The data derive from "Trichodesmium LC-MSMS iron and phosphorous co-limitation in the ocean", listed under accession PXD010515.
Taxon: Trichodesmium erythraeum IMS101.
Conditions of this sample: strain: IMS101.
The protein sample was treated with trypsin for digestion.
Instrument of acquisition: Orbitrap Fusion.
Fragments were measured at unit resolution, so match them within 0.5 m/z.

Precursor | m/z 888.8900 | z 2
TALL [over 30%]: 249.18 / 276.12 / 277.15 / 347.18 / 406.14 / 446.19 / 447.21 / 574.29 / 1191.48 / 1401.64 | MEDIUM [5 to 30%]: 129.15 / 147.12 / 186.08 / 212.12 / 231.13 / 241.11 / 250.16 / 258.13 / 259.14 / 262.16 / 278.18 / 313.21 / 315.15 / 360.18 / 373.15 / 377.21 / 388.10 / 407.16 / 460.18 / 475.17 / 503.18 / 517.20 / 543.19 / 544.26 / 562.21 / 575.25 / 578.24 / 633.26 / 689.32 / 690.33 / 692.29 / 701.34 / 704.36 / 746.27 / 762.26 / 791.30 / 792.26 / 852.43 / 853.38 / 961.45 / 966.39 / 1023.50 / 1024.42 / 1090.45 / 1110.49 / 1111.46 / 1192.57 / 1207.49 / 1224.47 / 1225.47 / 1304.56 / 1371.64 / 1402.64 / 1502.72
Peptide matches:
* FEEFNSGNYDGAVAEK - confident
Mods: none | Elemental formula: C78H109N19O29 | Theoretical neutral mass: 1775.7639 Da | Error: +0.9 ppm | Bond coverage: 14 of 15
What each peak is:
m/z 129.15: y1-H2O
m/z 147.12: y1
m/z 249.18: a2
m/z 258.13: y2-H2O
m/z 259.14: y2-NH3 or b2-H2O
m/z 276.12: y2
m/z 277.15: b2
m/z 347.18: y3
m/z 388.10: b3-H2O
m/z 406.14: b3
m/z 407.16: b3 isotope
m/z 446.19: y4
m/z 503.18: y10-H2O^2
m/z 517.20: y5
m/z 574.29: y6
m/z 575.25: y6 isotope
m/z 689.32: y7
m/z 690.33: y7 isotope
m/z 852.43: y8
m/z 853.38: y8 isotope
m/z 966.39: y9
m/z 1023.50: y10
m/z 1024.42: y10 isotope
m/z 1110.49: y11
m/z 1111.46: y11 isotope
m/z 1207.49: y12-NH3
m/z 1224.47: y12
m/z 1225.47: y12 isotope
m/z 1371.64: y13